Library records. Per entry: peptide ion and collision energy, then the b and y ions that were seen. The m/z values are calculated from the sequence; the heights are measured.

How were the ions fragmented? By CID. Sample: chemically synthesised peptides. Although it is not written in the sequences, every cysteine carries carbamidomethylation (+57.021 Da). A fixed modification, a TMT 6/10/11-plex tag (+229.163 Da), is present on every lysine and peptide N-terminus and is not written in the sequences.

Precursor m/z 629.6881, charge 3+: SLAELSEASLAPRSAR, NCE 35
-----
246.156,1 y2+
293.675,6 y5++
317.202,12 b1+
329.193,6 y6++
333.188,5 y3+
385.735,5 y7++
429.251,9 y8++
430.286,22 b2+
464.770,100 y9++
489.289,5 y4+
501.323,34 b3+
529.291,6 y10++
572.807,11 y11++
586.342,20 y5+
657.379,8 y6+
693.870,8 y13++
729.389,26 y14++
743.450,37 b5+
770.463,5 y7+
777.938,6 b13++
785.931,33 y15++
821.454,17 b14++
830.482,25 b6+
856.973,42 b15++
857.495,44 y8+
928.532,4 y9+
959.525,25 b7+
1030.562,5 b8+
1117.594,7 b9+
1144.607,1 y11+
1301.715,3 b11+
-----

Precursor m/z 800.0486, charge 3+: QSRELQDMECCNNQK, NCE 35
-----
301.185,2 b3++
358.229,5 b1+
365.706,4 b4++
366.714,1 y4++
376.276,15 y1+
422.248,2 b5++
445.261,2 b2+
446.729,1 y5++
486.277,14 b6++
504.334,11 y2+
526.744,3 y6++
543.791,100 b7++
601.362,6 b3+
609.311,13 b8++
618.377,16 y3+
656.786,1 y8++
673.832,36 b9++
714.299,5 y9++
730.405,4 b4+
732.420,16 y4+
753.848,14 b10++
778.329,4 y10++
833.863,5 b11++
834.871,3 y11++
843.489,4 b5+
890.884,21 b12++
892.451,16 y5+
899.392,3 y12++
947.906,23 b13++
971.547,6 b6+
977.443,2 y13++
1011.935,20 b14++
1020.959,18 y14++
1052.481,19 y6+
1086.574,14 b7+
1181.524,6 y7+
1217.615,4 b8+
1312.565,30 y8+
1346.657,7 b9+
1427.591,2 y9+
1668.734,1 y11+
-----

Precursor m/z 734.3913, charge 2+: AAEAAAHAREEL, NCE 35
-----
301.207,31 b1+
372.244,27 b2+
426.232,38 b7++
461.751,27 b8++
501.287,77 b3+
539.801,37 b9++
546.288,13 y4+
548.773,10 y10++
572.324,44 b4+
584.291,6 y11++
604.323,37 b10++
617.325,23 y5+
643.361,65 b5+
668.844,100 b11++
714.398,87 b6+
754.384,29 y6+
825.421,37 y7+
851.457,29 b7+
896.458,35 y8+
922.494,15 b8+
967.496,79 y9+
1078.595,6 b9+
1096.538,27 y10+
1167.575,46 y11+
-----

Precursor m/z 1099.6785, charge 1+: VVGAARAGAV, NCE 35
-----
329.239,23 b1+
428.307,55 b2+
473.283,6 y5+
485.328,56 b3+
544.320,8 y6+
556.366,100 b4+
615.357,7 y7+
627.403,79 b5+
672.379,18 y8+
771.447,15 y9+
783.504,90 b6+
854.541,13 b7+
911.562,20 b8+
982.600,56 b9+
-----

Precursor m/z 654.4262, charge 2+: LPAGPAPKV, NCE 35
-----
343.254,46 b1+
399.258,3 y6++
440.307,2 b2+
483.303,25 y8++
511.344,6 b3+
568.366,7 b4+
572.397,24 y3+
595.887,10 b8++
643.434,1 y4+
736.456,8 b6+
740.487,10 y5+
797.508,12 y6+
868.545,3 y7+
965.598,100 y8+
-----

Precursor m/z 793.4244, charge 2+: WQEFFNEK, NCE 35
-----
376.276,48 y1+
416.250,47 b1+
505.318,24 y2+
544.308,40 b2+
585.803,3 y7++
619.361,43 y3+
673.351,98 b3+
766.430,62 y4+
820.419,50 b4+
913.498,100 y5+
967.488,32 b5+
1042.541,56 y6+
1081.530,29 b6+
1170.599,65 y7+
1210.573,51 b7+
-----

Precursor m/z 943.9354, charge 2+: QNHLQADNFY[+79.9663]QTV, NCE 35
-----
347.193,4 y3+
358.229,3 b1+
461.259,2 b6++
472.272,4 b2+
575.794,11 b8++
590.222,2 y4+
609.331,17 b3+
649.328,42 b9++
708.303,4 y11++
722.415,36 b4+
737.291,4 y5+
770.843,98 b10++
834.872,100 b11++
850.473,54 b5+
851.333,28 y6+
885.396,65 b12++
921.510,40 b6+
966.360,2 y7+
1036.537,62 b7+
1037.398,32 y8+
1150.580,22 b8+
1165.456,7 y9+
1278.540,7 y10+
1297.649,34 b9+
1415.599,2 y11+
1529.642,2 y12+
1540.678,18 b10+
-----

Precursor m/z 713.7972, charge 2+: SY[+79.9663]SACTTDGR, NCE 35
-----
232.140,50 y2+
317.202,3 b1+
347.167,6 y3+
390.669,1 y7++
434.185,1 y8++
448.215,6 y4+
549.263,14 y5+
555.700,5 y9++
560.232,6 b2+
647.264,20 b3+
718.301,6 b4+
780.331,4 y7+
867.362,6 y8+
878.332,14 b5+
979.379,3 b6+
1080.427,3 b7+
1110.392,3 y9+
1195.454,100 b8+
1252.475,7 b9+
-----

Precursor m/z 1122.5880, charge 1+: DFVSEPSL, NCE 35
-----
345.197,10 b1+
492.266,25 b2+
591.334,39 b3+
678.366,33 b4+
778.398,2 y7+
807.409,100 b5+
904.461,7 b6+
991.493,10 b7+
-----

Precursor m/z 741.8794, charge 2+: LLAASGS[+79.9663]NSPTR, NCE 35
-----
276.167,6 y2+
343.254,60 b1+
371.150,3 y6++
373.219,47 y3+
399.661,7 y7++
443.177,10 y8++
456.338,59 b2+
460.251,27 y4+
478.695,2 y9++
514.214,15 y10++
527.375,54 b3+
570.756,12 y11++
574.294,100 y5+
598.413,57 b4+
685.445,60 b5+
742.466,1 b6+
798.314,17 y7+
885.346,30 y8+
909.464,5 b7+
956.383,27 y9+
1023.507,19 b8+
1027.420,24 y10+
1110.539,28 b9+
1140.505,33 y11+
1207.592,3 b10+
1308.640,31 b11+
-----

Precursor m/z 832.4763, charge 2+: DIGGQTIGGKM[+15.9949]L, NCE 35
-----
345.197,12 b1+
458.281,6 b2+
515.303,2 b3+
572.324,2 b4+
693.417,24 y4+
700.383,9 b5+
750.438,9 y5+
766.929,7 b11++
801.430,100 b6+
863.522,3 y6+
914.514,10 b7+
964.570,4 y7+
971.536,4 b8+
1028.557,3 b9+
1149.650,2 y9+
1206.671,6 y10+
1319.755,5 y11+
-----

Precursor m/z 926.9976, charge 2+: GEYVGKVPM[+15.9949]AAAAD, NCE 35
-----
287.192,1 b1+
416.234,10 b2+
579.298,12 b3+
596.361,41 b7++
644.887,8 b8++
662.281,25 y7+
678.366,19 b4+
718.405,20 b9++
719.384,5 y12++
735.387,6 b5+
753.923,27 b10++
761.350,5 y8+
783.905,3 y13++
789.442,68 b11++
824.960,99 b12++
860.479,100 b13++
1092.645,31 b6+
1118.608,2 y9+
1175.629,11 y10+
1191.714,78 b7+
1274.698,4 y11+
1437.761,4 y12+
-----